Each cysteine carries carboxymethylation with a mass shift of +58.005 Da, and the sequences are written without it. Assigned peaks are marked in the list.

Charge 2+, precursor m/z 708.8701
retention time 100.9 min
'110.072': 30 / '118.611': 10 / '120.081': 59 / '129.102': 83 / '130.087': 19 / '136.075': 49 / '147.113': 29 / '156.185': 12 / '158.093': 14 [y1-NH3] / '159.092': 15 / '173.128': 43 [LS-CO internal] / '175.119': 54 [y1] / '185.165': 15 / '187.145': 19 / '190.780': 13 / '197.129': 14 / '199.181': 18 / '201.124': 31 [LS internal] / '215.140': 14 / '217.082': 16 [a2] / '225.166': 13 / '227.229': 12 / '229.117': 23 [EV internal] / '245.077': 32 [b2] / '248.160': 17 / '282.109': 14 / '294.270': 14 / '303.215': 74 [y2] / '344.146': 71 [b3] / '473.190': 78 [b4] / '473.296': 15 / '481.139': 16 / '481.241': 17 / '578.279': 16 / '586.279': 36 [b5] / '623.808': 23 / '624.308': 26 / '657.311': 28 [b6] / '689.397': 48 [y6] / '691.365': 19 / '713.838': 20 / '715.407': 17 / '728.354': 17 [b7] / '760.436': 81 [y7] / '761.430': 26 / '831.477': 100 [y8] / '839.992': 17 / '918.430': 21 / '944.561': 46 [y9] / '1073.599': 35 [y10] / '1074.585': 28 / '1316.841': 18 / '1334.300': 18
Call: (fo)-SEVELAAALSDKR 85%; else something else 15%
Chemical formula: C59H101N17O23
Matched intensity: 52%
Protein match: Lamin-B2 (LMNB2, Q03252)
Protein positions: 159-171

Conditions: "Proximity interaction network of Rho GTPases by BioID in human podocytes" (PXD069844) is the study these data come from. The sample analysed here came from Homo sapiens. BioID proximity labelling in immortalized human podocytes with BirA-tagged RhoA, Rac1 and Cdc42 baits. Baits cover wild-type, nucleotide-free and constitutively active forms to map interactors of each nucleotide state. Experimental condition: material: immortalized podocytes, streptavidin pulldown; treatment: BioID bait Rac1; genotype: nucleotide-free mutant. Protein cleavage by trypsin. Analysis was carried out on Orbitrap Fusion.